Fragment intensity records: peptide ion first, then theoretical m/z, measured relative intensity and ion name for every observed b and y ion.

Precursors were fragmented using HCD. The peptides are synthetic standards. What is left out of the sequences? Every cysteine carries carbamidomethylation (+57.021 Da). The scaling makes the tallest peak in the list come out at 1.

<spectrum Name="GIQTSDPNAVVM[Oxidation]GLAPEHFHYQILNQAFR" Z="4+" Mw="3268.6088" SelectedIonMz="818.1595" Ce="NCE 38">
<moz>171.113 175.119 299.171 322.187 393.224 400.219 521.283 602.278 635.326 645.341 718.875 748.410 787.405 813.374 851.926 861.494 884.411 900.452 935.971 983.479 983.484 989.553 992.513 1021.024 1094.542 1144.076 1152.616 1289.675 1436.743 1573.802 1799.898</moz>
<I>0.53 0.40 0.42 0.12 0.15 0.17 0.15 0.08 0.36 0.19 0.05 0.35 0.38 0.14 0.07 0.30 0.11 1.00 0.43 0.07 0.07 0.48 0.09 0.37 0.27 0.10 0.57 0.68 0.32 0.15 0.16</I>
<label>"b2" "y1" "b3" "y2" "y3" "b4" "y4" "b6" "y5" "y10++" "y11++" "y6" "y12++" "b8" "y13++" "y7" "b9" "y14++" "y15++" "b10" "b27+++" "y8" "y16++" "y17++" "y18++" "y19++" "y9" "y10" "y11" "y12" "y14"</label>
</spectrum>

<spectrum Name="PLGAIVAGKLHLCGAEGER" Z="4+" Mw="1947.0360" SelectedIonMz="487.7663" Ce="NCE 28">
<moz>175.119 211.144 268.166 339.203 353.222 361.183 389.661 442.891 446.203 452.287 466.570 490.226 499.593 529.329 537.287 551.355 561.263 571.275 579.974 617.668 618.284 635.322 663.833 699.351 748.886 778.315 805.428 891.399</moz>
<I>0.14 0.17 0.07 0.33 0.08 0.08 0.09 0.13 0.08 0.55 0.20 0.12 0.08 0.18 0.13 0.17 0.08 0.07 0.76 0.47 0.27 0.13 0.54 1.00 0.31 0.19 0.07 0.08</I>
<label>"y1" "b2" "b3" "b4" "b11+++" "y3" "y7++" "y12+++" "y8++" "b5" "y13+++" "y4" "y14+++" "b11++" "y15+++" "b6" "y5" "y10++" "y17+++" "y18+++" "y6" "y11++" "y12++" "y13++" "y14++" "y7" "y15++" "y8"</label>
</spectrum>

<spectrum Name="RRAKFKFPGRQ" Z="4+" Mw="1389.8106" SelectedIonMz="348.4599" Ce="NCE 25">
<moz>147.076 157.108 229.130 256.674 263.173 302.664 312.196 330.209 344.547 360.199 394.256 412.244 415.588 457.252 467.790 604.320 659.410</moz>
<I>0.01 0.02 0.42 0.01 0.11 0.03 0.88 0.03 0.06 0.20 0.44 0.02 0.01 1.00 0.21 0.04 0.01</I>
<label>"y1" "b2++" "y4++" "b4++" "b6+++" "y5++" "b7+++" "b5++" "b8+++" "y3" "b6++" "y10+++" "b10+++" "y4" "b7++" "y5" "b5"</label>
</spectrum>

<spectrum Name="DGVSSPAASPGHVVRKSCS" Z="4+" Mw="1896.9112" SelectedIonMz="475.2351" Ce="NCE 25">
<moz>106.050 173.056 272.124 359.156 376.198 405.208 428.887 446.188 452.566 484.917 486.756 513.928 515.267 542.939 563.793 598.297 607.309 614.278 642.828 678.346 685.315 726.872 736.377 770.388 813.904 835.445 972.504</moz>
<I>0.03 0.04 0.07 0.01 0.06 0.03 0.01 0.01 0.01 1.00 0.01 0.09 0.02 0.02 0.27 0.01 0.14 0.02 0.21 0.12 0.01 0.18 0.01 0.01 0.01 0.01 0.01</I>
<label>"y1" "b2" "b3" "b4" "y10+++" "y11+++" "y12+++" "b5" "y13+++" "y14+++" "y8++" "y15+++" "y9++" "y16+++" "y10++" "b18+++" "y11++" "b7" "y12++" "y13++" "b8" "y14++" "y6" "y15++" "y16++" "y7" "y8"</label>
</spectrum>

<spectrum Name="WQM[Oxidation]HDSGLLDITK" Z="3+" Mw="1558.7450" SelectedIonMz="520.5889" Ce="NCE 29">
<moz>147.113 248.160 295.181 357.637 361.245 476.271 549.793 589.356 623.311 687.340 702.440 759.461 846.493 858.320 961.520</moz>
<I>0.61 0.57 0.16 0.16 0.29 0.57 0.12 1.00 0.36 0.28 0.23 0.36 0.31 0.16 0.21</I>
<label>"y1" "y2" "y5++" "b5++" "y3" "y4" "y10++" "y5" "y11++" "y12++" "y6" "y7" "y8" "b7" "y9"</label>
</spectrum>

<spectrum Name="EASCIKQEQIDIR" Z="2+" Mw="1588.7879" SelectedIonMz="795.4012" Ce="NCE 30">
<moz>175.119 288.203 403.230 448.150 515.288 644.373 651.845 695.361 773.415 901.474 1029.569 1142.653</moz>
<I>0.39 0.76 0.17 0.15 0.10 0.09 0.12 0.37 0.38 0.79 1.00 0.37</I>
<label>"y1" "y2" "y3" "b4" "y8++" "y5" "y10++" "y11++" "y6" "y7" "y8" "y9"</label>
</spectrum>

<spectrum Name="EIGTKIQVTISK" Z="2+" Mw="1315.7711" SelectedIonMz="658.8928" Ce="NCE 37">
<moz>147.113 234.145 243.134 300.155 347.229 401.203 448.277 458.795 509.319 537.830 547.345 594.372 642.382 675.404 770.441 788.488 869.509 916.583 970.557 1017.630 1074.652</moz>
<I>0.35 1.00 0.13 0.05 0.18 0.05 0.25 0.07 0.03 0.09 0.17 0.04 0.12 0.23 0.10 0.27 0.05 0.12 0.05 0.03 0.19</I>
<label>"y1" "y2" "b2" "b3" "y3" "b4" "y4" "y8++" "y9++" "y10++" "y5" "y11++" "b6" "y6" "b7" "y7" "b8" "y8" "b9" "y9" "y10"</label>
</spectrum>

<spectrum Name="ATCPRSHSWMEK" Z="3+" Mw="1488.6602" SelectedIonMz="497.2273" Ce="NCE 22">
<moz>147.113 173.092 276.155 333.123 340.657 405.687 407.196 409.187 449.203 530.753 542.243 579.280 593.275 607.763 659.295 672.285 680.307 709.819 810.368</moz>
<I>0.05 0.17 0.01 0.03 0.01 0.06 0.02 0.01 0.03 0.01 0.02 0.70 0.03 0.03 1.00 0.13 0.08 0.25 0.01</I>
<label>"y1" "b2" "y2" "b3" "y5++" "b7++" "y3" "y6++" "b8++" "y8++" "b9++" "y9++" "y4" "b10++" "y10++" "b11++" "y5" "y11++" "b7"</label>
</spectrum>

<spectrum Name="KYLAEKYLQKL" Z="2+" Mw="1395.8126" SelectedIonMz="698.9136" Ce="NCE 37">
<moz>260.197 292.166 405.250 476.287 501.340 605.329 664.403 896.488 921.540 992.578 1009.572 1105.662 1137.630 1268.725</moz>
<I>0.92 0.39 0.30 0.17 0.18 1.00 0.30 0.20 0.27 0.44 0.32 0.54 0.24 0.30</I>
<label>"y2" "b2" "b3" "b4" "y4" "b5" "y5" "b7" "y7" "y8" "b8" "y9" "b9" "y10"</label>
</spectrum>